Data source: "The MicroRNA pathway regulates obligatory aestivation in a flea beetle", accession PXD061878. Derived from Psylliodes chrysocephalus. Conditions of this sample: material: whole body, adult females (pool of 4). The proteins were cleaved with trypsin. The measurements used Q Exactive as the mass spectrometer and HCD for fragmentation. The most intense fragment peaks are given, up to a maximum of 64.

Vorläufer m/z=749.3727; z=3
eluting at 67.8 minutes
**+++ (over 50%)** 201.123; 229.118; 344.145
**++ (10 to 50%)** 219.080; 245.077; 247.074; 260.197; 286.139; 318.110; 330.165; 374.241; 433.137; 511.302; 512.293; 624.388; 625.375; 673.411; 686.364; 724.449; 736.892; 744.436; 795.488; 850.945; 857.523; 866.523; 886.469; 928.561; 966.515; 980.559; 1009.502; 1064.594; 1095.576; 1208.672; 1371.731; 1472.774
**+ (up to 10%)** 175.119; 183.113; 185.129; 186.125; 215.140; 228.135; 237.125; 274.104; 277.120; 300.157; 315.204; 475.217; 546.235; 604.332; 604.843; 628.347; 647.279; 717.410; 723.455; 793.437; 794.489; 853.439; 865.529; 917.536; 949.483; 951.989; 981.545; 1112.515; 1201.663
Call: VEDMADLTYLN(+0.98)DAAVLHNLK
Certainty: 98%
Error: +1.2 ppm
Explained intensity: 68%
Bond coverage: 17 of 19
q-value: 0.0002
Protein match: Myosin motor domain-containing protein (PSYICH_LOCUS1747, A0A9P0CIC5)
Residues: 89-108
Neutral mass: 2245.096 Da
Fragment annotation: 260.20 = y2 | 374.24 = y3 | 511.30 = y4 | 624.39 = y5 | 723.46 = y6 | 794.49 = y7 | 865.53 = y8 | 980.56 = y9 | 1095.58 = y10 | 1208.67 = y11 | 604.84 = y11^2 | 1371.73 = y12 | 686.36 = y12^2 | 1472.77 = y13 | 736.89 = y13^2 | 793.44 = y14^2 | 850.95 = y15^2 | 886.47 = y16^2 | 951.99 = y17^2 | 1009.50 = y18^2 | 229.12 = b2 | 344.15 = b3 | 201.12 = a2 | 215.14 = internal LT | 219.08 = internal DM-CO | 228.14 = internal NL | 245.08 = internal ED | 247.07 = internal DM | 300.16 = internal ADL | 318.11 = internal DMA | 330.17 = internal DLT | 433.14 = internal DMAD